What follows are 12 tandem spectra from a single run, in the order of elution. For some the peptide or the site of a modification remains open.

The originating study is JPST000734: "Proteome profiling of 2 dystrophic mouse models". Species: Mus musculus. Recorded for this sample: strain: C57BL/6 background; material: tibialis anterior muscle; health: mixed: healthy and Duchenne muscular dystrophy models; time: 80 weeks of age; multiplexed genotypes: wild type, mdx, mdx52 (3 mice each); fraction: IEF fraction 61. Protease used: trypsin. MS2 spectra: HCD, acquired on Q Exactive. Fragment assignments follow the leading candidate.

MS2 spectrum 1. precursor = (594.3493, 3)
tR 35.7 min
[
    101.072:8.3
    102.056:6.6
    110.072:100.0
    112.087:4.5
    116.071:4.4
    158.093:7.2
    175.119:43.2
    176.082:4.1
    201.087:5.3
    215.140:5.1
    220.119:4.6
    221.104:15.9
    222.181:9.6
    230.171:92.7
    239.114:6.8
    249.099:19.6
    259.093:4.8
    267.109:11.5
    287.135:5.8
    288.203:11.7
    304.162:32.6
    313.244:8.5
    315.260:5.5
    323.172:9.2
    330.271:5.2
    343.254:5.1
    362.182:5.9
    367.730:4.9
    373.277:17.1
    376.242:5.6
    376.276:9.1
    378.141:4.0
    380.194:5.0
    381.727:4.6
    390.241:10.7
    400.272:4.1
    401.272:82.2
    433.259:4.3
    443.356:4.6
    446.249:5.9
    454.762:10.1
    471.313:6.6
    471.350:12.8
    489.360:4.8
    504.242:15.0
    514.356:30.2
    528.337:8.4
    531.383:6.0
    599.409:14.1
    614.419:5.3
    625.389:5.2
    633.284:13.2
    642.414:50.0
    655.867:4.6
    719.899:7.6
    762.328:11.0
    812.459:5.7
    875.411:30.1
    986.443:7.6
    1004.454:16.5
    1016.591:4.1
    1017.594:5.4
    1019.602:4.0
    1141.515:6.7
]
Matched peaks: 175.119 [y1 +R], 655.867 [y10 2+], 719.899 [y12 2+ +GA], 343.254 [b1 +[TMT6plex]-L], 400.272 [b2 +G], 471.313 [b3 +A], 528.337 [b4 +G], 625.389 [b5 +P], 158.093 [y1-NH3], 315.260 [a1], 102.056 [E immonium], 112.087 [R-NH3 immonium], 230.171 [cleaved tag]
Likeliest peptide: [TMT6plex]-LGAGPD[Dehydrated]GVEEIK[TMT6plex]R
Match confidence: 35%
Competing matches: something unlisted - 65%
Measured neutral mass: 1780.026 Da

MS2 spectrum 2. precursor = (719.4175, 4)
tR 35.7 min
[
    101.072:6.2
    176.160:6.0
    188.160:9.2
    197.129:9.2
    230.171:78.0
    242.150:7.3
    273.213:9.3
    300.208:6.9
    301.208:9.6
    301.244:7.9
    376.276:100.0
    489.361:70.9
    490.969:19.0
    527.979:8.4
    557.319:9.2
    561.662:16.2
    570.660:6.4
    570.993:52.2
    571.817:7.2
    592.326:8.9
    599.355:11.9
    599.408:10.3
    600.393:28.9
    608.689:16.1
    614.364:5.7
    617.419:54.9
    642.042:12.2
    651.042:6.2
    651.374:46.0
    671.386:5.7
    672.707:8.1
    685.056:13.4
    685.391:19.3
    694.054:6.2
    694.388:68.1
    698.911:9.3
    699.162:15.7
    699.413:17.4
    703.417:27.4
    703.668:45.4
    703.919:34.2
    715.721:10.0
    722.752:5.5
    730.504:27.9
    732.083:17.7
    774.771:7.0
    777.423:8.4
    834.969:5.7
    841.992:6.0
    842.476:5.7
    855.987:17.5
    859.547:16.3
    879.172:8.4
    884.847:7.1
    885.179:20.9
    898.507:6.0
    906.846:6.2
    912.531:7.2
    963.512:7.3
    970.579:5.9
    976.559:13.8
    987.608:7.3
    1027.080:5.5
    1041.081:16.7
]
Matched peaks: 376.276 [y1 +K[TMT6plex]], 489.361 [y2 +L], 617.419 [y3 +Q], 730.504 [y4 +I], 859.547 [y5 +E], 987.608 [y6 +Q], 301.208 [b1 +[TMT6plex]-A], 592.326 [b9 3+], 672.707 [b11 3+ +IQ], 715.721 [b12 3+ +E], 599.408 [y3-H2O], 600.393 [y3-NH3], 970.579 [y6-NH3], 273.213 [a1], 703.417 [parent-CH4SO 4+], 101.072 [Q immonium], 230.171 [cleaved tag], 703.668 [parent-CH4SO 4+ iso1], 703.919 [parent-CH4SO 4+ iso2]
Likeliest peptide: [TMT6plex]-AQK[TMT6plex]D[Dehydrated]EEK[TMT6plex]M[Oxidation]EIQEIQLK[TMT6plex]
Match confidence: 70%
Competing matches: [TMT6plex]-AQK[TMT6plex]DEEK[TMT6plex]M[Oxidation]E[Dehydrated]IQEIQLK[TMT6plex] - 5%; [TMT6plex]-AQK[TMT6plex]DE[Dehydrated]EK[TMT6plex]M[Oxidation]EIQEIQLK[TMT6plex] - 5%; [TMT6plex]-AQK[TMT6plex]DEE[Dehydrated]K[TMT6plex]M[Oxidation]EIQEIQLK[TMT6plex] - 5%; something unlisted - 15%
Species: Mus musculus; Measured neutral mass: 2873.641 Da

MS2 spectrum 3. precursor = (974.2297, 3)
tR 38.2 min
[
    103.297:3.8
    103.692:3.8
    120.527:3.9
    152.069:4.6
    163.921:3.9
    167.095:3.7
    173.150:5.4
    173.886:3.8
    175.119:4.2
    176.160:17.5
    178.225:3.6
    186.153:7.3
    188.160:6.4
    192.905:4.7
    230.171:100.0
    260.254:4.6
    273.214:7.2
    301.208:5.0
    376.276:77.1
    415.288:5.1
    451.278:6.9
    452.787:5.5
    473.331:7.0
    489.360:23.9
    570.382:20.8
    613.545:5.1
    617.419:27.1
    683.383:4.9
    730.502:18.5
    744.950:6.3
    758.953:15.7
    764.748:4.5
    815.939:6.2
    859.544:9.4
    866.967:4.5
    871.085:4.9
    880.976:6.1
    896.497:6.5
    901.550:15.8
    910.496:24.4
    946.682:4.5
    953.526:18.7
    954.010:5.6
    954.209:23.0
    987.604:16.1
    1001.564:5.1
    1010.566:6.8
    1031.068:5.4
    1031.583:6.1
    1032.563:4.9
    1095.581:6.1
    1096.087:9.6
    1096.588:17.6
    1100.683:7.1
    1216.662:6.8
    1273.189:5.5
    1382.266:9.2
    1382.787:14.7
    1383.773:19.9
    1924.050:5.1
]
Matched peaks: 376.276 [y1 +K[TMT6plex]], 489.360 [y2 +L], 617.419 [y3 +Q], 730.502 [y4 +I], 859.544 [y5 +E], 987.604 [y6 +Q], 1100.683 [y7 +I], 1010.566 [y12 2+], 301.208 [b1 +[TMT6plex]-A], 901.550 [b4 +QK[TMT6plex]D], 451.278 [b4 2+], 1031.583 [b11 2+], 1096.087 [b12 2+ +E], 1216.662 [b14 2+ +IQ], 1001.564 [y12-H2O 2+], 273.214 [a1], 230.171 [cleaved tag], 1096.588 [b12 2+ iso1]
Likeliest peptide: [TMT6plex]-AQK[TMT6plex]DE[Methyl]E[Methyl]K[TMT6plex]M[Oxidation]EIQEIQLK[TMT6plex]
Match confidence: 30%
Competing matches: [TMT6plex]-AQK[TMT6plex]DE[Methyl]EK[TMT6plex]M[Oxidation]E[Methyl]IQEIQLK[TMT6plex] - 30%; [TMT6plex]-AQK[TMT6plex]DEE[Methyl]K[TMT6plex]M[Oxidation]E[Methyl]IQEIQLK[TMT6plex] - 30%
Species: Mus musculus; Measured neutral mass: 2919.667 Da

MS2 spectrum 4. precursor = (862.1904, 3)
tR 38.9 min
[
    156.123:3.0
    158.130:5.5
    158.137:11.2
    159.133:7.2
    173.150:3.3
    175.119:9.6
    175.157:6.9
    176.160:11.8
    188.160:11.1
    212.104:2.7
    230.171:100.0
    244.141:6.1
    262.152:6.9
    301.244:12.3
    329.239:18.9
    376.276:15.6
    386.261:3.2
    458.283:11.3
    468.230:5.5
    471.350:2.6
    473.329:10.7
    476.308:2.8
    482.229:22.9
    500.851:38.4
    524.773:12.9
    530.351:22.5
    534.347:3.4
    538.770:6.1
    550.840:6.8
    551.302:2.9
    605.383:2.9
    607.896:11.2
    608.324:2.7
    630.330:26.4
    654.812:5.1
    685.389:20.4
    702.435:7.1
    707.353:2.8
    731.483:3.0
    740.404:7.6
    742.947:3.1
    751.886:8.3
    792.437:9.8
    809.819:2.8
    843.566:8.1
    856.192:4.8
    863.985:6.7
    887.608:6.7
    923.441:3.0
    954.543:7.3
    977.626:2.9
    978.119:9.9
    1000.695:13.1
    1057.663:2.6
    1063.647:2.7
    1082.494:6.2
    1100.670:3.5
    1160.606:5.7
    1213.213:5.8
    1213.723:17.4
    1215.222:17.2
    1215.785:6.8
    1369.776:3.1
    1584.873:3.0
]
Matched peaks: 376.276 [y1 +K[TMT6plex]], 473.329 [y2 +P], 530.351 [y3 +G], 887.608 [y4 +K[TMT6plex]], 1000.695 [y5 +I], 500.851 [y5 2+], 607.896 [y7 2+ +VD], 977.626 [y12 2+], 1063.647 [y14 2+ +GD], 329.239 [b1 +[TMT6plex]-V], 458.283 [b2 +E], 630.330 [b4 +GD], 1100.670 [b6 +LK[TMT6plex]], 550.840 [b6 2+], 1369.776 [b9 +GPD], 685.389 [b9 2+], 792.437 [b11 2+ +VD], 301.244 [a1], 230.171 [cleaved tag], 978.119 [y12 2+ iso1]
Likeliest peptide: [TMT6plex]-VEGDLK[TMT6plex]GPDVDIK[TMT6plex]GPK[TMT6plex] as its M+1 isotope
Match confidence: 99%
Competing matches: none in contention
Species: Mus musculus; Measured neutral mass: 2583.549 Da (M+1 peak); Order taken from the database: G3-D4, L5-K6, G7-D9, V10-D11

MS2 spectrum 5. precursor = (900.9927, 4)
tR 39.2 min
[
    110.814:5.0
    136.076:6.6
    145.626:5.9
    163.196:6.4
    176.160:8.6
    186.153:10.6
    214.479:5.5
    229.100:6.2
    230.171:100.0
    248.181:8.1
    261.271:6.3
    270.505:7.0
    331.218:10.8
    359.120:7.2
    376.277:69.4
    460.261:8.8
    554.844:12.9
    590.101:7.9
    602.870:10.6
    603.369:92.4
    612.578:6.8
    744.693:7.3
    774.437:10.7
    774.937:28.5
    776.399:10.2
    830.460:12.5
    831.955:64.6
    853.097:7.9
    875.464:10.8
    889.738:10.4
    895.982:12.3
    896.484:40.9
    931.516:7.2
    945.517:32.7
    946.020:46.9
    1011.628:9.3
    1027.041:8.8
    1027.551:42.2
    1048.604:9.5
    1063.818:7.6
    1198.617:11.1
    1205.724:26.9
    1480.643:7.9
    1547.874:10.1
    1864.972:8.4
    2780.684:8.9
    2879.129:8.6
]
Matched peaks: 376.277 [y1 +K[TMT6plex]], 1011.628 [y4 +K[TMT6plex]YD], 554.844 [y5 2+ +P], 1205.724 [y6 +P], 603.369 [y6 2+], 774.937 [y9 2+ +PMN[Deamidated]], 1027.551 [y13 2+], 331.218 [b1 +[TMT6plex]-T], 460.261 [b2 +E], 776.399 [b6], 875.464 [b7 +V], 1547.874 [b11], 774.437 [b11 2+], 831.955 [b12 2+ +D], 895.982 [b13 2+ +Q], 945.517 [b14 2+ +V], 1027.041 [b15 2+ +Y], 1198.617 [b18 2+ +PMN[Deamidated]], 896.484 [parent-H2O 4+], 229.100 [internal-PM], 359.120 [internal-DDQ], 830.460 [internal-PPK[TMT6plex]YD], 136.076 [Y immonium], 230.171 [cleaved tag], 946.020 [b14 2+ iso1]
Likeliest peptide: [TMT6plex]-TEGGTTVTVK[TMT6plex]DDQVYPMN[Deamidated]PPK[TMT6plex]YDK[TMT6plex]
Match confidence: 70%
Competing matches: [TMT6plex]-TEGGTTVTVK[TMT6plex]DDQVYPMNPPK[TMT6plex]YDK[TMT6plex] as its M+1 isotope - 25%
Species: Mus musculus; Measured neutral mass: 3599.942 Da

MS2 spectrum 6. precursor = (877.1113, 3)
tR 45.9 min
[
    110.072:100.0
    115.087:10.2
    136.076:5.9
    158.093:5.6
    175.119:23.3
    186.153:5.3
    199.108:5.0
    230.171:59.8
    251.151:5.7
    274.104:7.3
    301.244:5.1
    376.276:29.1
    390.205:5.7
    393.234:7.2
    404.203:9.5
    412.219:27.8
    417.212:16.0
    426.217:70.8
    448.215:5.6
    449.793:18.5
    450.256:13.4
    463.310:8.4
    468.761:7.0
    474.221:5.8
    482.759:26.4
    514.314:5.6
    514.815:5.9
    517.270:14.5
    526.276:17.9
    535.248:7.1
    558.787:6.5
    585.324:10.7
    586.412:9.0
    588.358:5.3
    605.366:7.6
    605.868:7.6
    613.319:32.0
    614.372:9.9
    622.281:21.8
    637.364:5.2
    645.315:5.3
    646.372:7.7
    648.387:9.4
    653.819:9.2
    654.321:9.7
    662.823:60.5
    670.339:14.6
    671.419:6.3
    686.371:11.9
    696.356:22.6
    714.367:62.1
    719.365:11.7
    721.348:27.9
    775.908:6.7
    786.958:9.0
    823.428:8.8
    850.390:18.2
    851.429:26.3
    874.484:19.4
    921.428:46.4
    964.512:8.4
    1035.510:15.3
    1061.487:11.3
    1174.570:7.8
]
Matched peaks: 175.119 [y1 +R], 448.215 [y4 +GSE], 535.248 [y5 +S], 622.281 [y6 +S], 721.348 [y7 +V], 850.390 [y8 +E], 921.428 [y9 +A], 393.234 [b1 +[TMT6plex]-Y], 450.256 [b2 +G], 613.319 [b3 +Y], 714.367 [b4 +T], 851.429 [b5 +H], 426.217 [b5 2+], 964.512 [b6 +L], 482.759 [b6 2+], 526.276 [b7 2+ +S], 662.823 [b10 2+ +TGD], 719.365 [b11 2+ +L], 775.908 [b12 2+ +L], 158.093 [y1-NH3], 696.356 [b4-H2O], 417.212 [b5-H2O 2+], 517.270 [b7-H2O 2+], 653.819 [b10-H2O 2+], 585.324 [a3], 686.371 [a4], 823.428 [a5], 251.151 [internal-HL], 274.104 [internal-TGD], 110.072 [H immonium], 136.076 [Y immonium], 230.171 [cleaved tag], 654.321 [b10-H2O 2+ iso1]
Likeliest peptide: [TMT6plex]-YGYTHLSTGDLLRAEVSSGSER as its M+2 isotope
Match confidence: 90%
Competing matches: none in contention
Species: Mus musculus; Measured neutral mass: 2628.312 Da (M+2 peak); Order taken from the database: T8-D10, G19-E21

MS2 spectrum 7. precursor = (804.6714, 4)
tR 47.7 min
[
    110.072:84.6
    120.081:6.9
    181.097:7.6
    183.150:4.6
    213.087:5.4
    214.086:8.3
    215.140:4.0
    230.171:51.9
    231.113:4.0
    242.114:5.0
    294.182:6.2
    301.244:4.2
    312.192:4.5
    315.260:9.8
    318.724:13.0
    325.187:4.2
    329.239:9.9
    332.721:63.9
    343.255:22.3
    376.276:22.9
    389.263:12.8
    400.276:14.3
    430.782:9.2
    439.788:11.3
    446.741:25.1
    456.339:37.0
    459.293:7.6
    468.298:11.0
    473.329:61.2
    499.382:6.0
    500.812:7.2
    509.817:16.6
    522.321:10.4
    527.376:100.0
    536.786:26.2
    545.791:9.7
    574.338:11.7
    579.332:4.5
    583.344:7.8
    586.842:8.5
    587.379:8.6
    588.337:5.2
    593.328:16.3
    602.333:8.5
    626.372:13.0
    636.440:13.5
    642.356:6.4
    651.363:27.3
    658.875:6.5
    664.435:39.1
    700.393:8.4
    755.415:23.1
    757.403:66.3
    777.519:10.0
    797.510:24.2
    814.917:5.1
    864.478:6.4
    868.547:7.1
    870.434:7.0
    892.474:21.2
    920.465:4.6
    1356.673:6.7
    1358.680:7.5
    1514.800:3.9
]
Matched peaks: 376.276 [y1 +K[TMT6plex]], 522.321 [y4 2+ +FM[Dioxidation]K[TMT6plex]], 586.842 [y5 2+ +E], 651.363 [y6 2+ +E], 757.403 [y8 2+ +PD], 814.917 [y9 2+ +D], 343.255 [b1 +[TMT6plex]-I], 456.339 [b2 +L], 527.376 [b3 +A], 664.435 [b4 +H], 332.721 [b4 2+], 777.519 [b5 +L], 389.263 [b5 2+], 439.788 [b6 2+ +T], 468.298 [b7 2+ +G], 583.344 [b9 2+ +TE], 642.356 [y6-H2O 2+], 870.434 [y10-NH3 2+], 430.782 [b6-H2O 2+], 459.293 [b7-H2O 2+], 509.817 [b8-H2O 2+], 574.338 [b9-H2O 2+], 315.260 [a1], 499.382 [a3], 636.440 [a4], 213.087 [internal-DP], 215.140 [internal-LT], 110.072 [H immonium], 120.081 [F immonium], 230.171 [cleaved tag]
Likeliest peptide: [TMT6plex]-ILAHLTGTEFM[Oxidation]QDPDEEFM[Dioxidation]K[TMT6plex]K[TMT6plex]
Match confidence: 90%
Competing matches: none in contention
Precursor mass error: +2.1 ppm; Species: Mus musculus; Measured neutral mass: 3214.656 Da; Order taken from the database: T8-E9, F10-Q12, P14-D15, F18-K20

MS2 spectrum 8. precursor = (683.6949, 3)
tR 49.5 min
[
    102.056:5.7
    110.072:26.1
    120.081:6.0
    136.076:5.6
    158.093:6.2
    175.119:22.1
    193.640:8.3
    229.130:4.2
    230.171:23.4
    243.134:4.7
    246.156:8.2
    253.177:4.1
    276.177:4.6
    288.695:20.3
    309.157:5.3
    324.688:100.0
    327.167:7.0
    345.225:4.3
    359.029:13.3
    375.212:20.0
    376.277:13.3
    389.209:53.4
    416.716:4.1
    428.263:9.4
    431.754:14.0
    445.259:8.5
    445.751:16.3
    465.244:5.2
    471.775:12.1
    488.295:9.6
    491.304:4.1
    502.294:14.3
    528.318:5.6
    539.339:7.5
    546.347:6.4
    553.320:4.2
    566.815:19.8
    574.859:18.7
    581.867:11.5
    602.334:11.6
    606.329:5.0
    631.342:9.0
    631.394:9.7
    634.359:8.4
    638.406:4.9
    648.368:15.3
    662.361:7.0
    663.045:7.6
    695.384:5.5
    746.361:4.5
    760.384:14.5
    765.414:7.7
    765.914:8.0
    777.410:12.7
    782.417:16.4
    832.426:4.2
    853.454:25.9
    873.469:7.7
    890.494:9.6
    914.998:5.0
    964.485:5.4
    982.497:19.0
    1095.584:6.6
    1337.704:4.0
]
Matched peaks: 175.119 [y1 +R], 246.156 [y2 +A], 345.225 [y3 +V], 662.361 [y6 +GIM[Oxidation]], 193.640 [b1 2+ +[TMT6plex]-R], 648.368 [b3 +FD], 324.688 [b3 2+], 777.410 [b4 +E], 389.209 [b4 2+], 890.494 [b5 +I], 445.751 [b5 2+], 502.294 [b6 2+ +L], 566.815 [b7 2+ +E], 602.334 [b8 2+ +A], 158.093 [y1-NH3], 229.130 [y2-NH3], 428.263 [y4-CH4SO], 695.384 [y7-CH4SO], 782.417 [y8-CH4SO], 853.454 [y9-CH4SO], 982.497 [y10-CH4SO], 1095.584 [y11-CH4SO], 1337.704 [y13-CH4SO], 631.342 [b3-NH3], 760.384 [b4-NH3], 873.469 [b5-NH3], 243.134 [internal-EI], 102.056 [E immonium], 120.081 [F immonium], 230.171 [cleaved tag]
Likeliest peptide: [TMT6plex]-RFDEILEASD[Dehydrated]GIM[Oxidation]VAR
Match confidence: 90%
Competing matches: none in contention
Precursor mass error: +3.2 ppm; Species: Mus musculus; Measured neutral mass: 2048.063 Da; Order taken from the database: F2-D3, S9-D10, G11-M13

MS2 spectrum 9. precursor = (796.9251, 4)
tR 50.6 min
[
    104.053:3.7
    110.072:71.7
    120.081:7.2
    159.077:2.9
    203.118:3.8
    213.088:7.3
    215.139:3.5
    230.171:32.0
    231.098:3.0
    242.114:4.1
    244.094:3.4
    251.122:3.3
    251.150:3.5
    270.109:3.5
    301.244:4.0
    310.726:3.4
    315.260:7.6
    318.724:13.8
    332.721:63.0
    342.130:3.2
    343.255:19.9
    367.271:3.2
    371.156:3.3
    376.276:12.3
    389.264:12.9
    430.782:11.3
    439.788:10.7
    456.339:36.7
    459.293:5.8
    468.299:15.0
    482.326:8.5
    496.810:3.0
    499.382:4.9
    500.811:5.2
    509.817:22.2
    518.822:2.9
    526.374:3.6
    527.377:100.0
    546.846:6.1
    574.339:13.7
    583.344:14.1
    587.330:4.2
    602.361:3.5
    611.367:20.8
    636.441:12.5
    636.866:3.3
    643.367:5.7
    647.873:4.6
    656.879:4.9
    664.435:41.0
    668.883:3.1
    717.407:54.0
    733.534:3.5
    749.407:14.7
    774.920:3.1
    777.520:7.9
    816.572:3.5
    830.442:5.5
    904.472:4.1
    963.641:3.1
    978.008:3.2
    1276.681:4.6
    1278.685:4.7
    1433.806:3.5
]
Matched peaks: 376.276 [y1 +K[TMT6plex]], 733.534 [y2 +K[TMT6plex]], 367.271 [y2 2+], 643.367 [y6 2+], 749.407 [y8 2+ +PD], 343.255 [b1 +[TMT6plex]-I], 456.339 [b2 +L], 527.377 [b3 +A], 664.435 [b4 +H], 332.721 [b4 2+], 777.520 [b5 +L], 389.264 [b5 2+], 439.788 [b6 2+ +T], 468.299 [b7 2+ +G], 518.822 [b8 2+ +T], 583.344 [b9 2+ +E], 656.879 [b10 2+ +F], 816.572 [y3-CH4SO], 963.641 [y4-CH4SO], 611.367 [y6-CH4SO 2+], 1433.806 [y8-CH4SO], 717.407 [y8-CH4SO 2+], 430.782 [b6-H2O 2+], 459.293 [b7-H2O 2+], 509.817 [b8-H2O 2+], 574.339 [b9-H2O 2+], 647.873 [b10-H2O 2+], 315.260 [a1], 499.382 [a3], 636.441 [a4], 159.077 [internal-TG], 213.088 [internal-DP], 215.139 [internal-LT], 231.098 [internal-TE], 244.094 [internal-QD], 251.150 [internal-HL], 342.130 [internal-PDE], 104.053 [M immonium], 110.072 [H immonium], 120.081 [F immonium], 230.171 [cleaved tag]
Likeliest peptide: [TMT6plex]-ILAHLTGTEFMQDPDEEFM[Oxidation]K[TMT6plex]K[TMT6plex] as its M+1 isotope
Match confidence: 98%
Competing matches: none in contention
Species: Mus musculus; Measured neutral mass: 3183.671 Da (M+1 peak); Order taken from the database: M11-D13, P14-D15, E16-M19

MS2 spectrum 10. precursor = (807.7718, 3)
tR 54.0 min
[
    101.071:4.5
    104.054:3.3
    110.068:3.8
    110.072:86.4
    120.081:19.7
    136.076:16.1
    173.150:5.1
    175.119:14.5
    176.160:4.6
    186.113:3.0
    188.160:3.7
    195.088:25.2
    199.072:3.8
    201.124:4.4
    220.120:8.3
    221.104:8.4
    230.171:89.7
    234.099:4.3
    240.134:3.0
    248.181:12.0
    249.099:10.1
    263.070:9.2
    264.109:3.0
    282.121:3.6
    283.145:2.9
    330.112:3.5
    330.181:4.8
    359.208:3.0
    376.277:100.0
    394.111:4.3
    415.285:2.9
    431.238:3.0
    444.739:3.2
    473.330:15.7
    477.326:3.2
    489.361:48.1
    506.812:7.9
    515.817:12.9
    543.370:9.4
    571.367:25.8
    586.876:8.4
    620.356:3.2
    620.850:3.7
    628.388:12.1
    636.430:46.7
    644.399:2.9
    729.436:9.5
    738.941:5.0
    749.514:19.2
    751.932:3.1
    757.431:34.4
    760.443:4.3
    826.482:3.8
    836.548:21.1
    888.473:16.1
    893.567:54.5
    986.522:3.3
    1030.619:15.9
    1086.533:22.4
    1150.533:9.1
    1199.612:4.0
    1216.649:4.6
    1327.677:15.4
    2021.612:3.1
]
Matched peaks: 376.277 [y1 +K[TMT6plex]], 489.361 [y2 +L], 636.430 [y3 +F], 749.514 [y4 +L], 836.548 [y5 +S], 893.567 [y6 +G], 1030.619 [y7 +H], 515.817 [y7 2+], 571.367 [b2 +[TMT6plex]-LK[Succinyl]], 628.388 [b3 +G], 757.431 [b4 +E], 888.473 [b5 +M], 444.739 [b5 2+], 1150.533 [b7 +M[Oxidation]D], 506.812 [y7-H2O 2+], 1086.533 [b7-CH4SO], 1327.677 [b9-CH4SO], 543.370 [a2], 729.436 [a4], 195.088 [internal-HG], 201.124 [internal-SL], 263.070 [internal-M[Oxidation]D], 264.109 [internal-HGS-H2O], 282.121 [internal-HGS], 394.111 [internal-MM[Oxidation]D], 101.071 [Q immonium], 104.054 [M immonium], 110.072 [H immonium], 120.081 [F immonium], 230.171 [cleaved tag]
Likeliest peptide: [TMT6plex]-LK[Succinyl]GEMM[Oxidation]DLQHGSLFLK[TMT6plex]
Match confidence: 90%
Competing matches: none in contention
Precursor mass error: +3.6 ppm; Species: Mus musculus; Measured neutral mass: 2420.294 Da; Order taken from the database: L1-K2, M6-D7, L8-Q9

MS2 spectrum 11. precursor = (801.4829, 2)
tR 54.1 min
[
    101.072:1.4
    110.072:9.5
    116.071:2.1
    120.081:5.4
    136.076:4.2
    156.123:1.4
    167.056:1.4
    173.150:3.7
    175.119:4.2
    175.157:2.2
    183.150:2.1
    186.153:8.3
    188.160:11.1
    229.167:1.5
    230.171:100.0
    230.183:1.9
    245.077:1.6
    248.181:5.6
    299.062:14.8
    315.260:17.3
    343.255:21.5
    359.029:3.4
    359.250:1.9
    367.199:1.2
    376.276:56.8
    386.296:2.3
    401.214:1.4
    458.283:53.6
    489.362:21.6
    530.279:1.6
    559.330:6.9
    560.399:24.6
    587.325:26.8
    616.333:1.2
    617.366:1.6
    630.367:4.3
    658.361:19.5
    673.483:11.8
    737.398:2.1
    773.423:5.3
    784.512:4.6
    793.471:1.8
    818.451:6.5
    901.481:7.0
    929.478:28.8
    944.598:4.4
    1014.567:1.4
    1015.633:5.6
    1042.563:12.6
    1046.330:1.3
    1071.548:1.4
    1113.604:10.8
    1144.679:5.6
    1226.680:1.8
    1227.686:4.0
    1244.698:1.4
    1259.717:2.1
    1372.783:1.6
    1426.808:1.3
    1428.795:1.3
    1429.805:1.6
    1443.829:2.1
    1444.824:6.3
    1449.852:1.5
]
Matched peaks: 376.276 [y1 +K[TMT6plex]], 489.362 [y2 +L], 560.399 [y3 +A], 673.483 [y4 +L], 944.598 [y6 +E[Methyl]Q], 1015.633 [y7 +A], 1144.679 [y8 +E], 1259.717 [y9 +D], 343.255 [b1 +[TMT6plex]-L], 458.283 [b2 +D], 587.325 [b3 +E], 658.361 [b4 +A], 929.478 [b6 +E[Methyl]Q], 1042.563 [b7 +L], 1113.604 [b8 +A], 1226.680 [b9 +L], 359.250 [y1-NH3], 784.512 [y5-NH3], 315.260 [a1], 559.330 [a3], 630.367 [a4], 901.481 [a6], 1014.567 [a7], 245.077 [internal-DE], 101.072 [Q immonium], 230.171 [cleaved tag]
Likeliest peptide: [TMT6plex]-LDEAE[Methyl]QLALK[TMT6plex]
Match confidence: 45%
Competing matches: [TMT6plex]-LDEAE[Methyl]QIALK[TMT6plex] - 45%
Measured neutral mass: 1600.951 Da

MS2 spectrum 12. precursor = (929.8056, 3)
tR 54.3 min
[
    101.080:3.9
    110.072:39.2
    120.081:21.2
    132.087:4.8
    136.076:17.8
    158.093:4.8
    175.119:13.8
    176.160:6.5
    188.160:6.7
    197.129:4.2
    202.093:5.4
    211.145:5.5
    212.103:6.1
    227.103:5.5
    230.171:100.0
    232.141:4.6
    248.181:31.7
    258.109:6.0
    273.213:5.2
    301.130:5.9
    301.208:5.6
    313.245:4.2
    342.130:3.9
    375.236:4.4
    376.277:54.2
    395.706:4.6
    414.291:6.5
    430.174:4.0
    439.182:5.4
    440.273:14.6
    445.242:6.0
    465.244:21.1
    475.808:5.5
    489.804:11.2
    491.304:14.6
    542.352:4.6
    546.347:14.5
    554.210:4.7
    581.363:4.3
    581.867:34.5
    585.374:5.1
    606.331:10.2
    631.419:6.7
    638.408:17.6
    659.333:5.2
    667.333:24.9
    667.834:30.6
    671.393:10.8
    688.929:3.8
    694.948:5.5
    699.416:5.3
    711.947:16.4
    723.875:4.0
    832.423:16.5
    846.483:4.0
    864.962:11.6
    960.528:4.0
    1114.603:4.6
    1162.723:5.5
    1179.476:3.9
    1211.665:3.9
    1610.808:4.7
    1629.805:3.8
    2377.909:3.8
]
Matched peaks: 175.119 [y1 +R], 375.236 [y3 +IS], 585.374 [y5 +PI], 699.416 [y6 +N], 846.483 [y7 +F], 960.528 [y8 +N], 395.706 [b4 2+], 445.242 [b5 2+ +V], 667.333 [b9 2+], 723.875 [b10 2+ +L], 158.093 [y1-NH3], 1114.603 [y10-CH4SO], 120.081 [F immonium], 136.076 [Y immonium], 230.171 [cleaved tag], 667.834 [b9 2+ iso1]
Likeliest peptide: [TMT6plex]-RGW[Dioxidation]EVLESDLYAM[Oxidation]NFNPIISR
Match confidence: 70%
Competing matches: something unlisted - 30%
Measured neutral mass: 2786.395 Da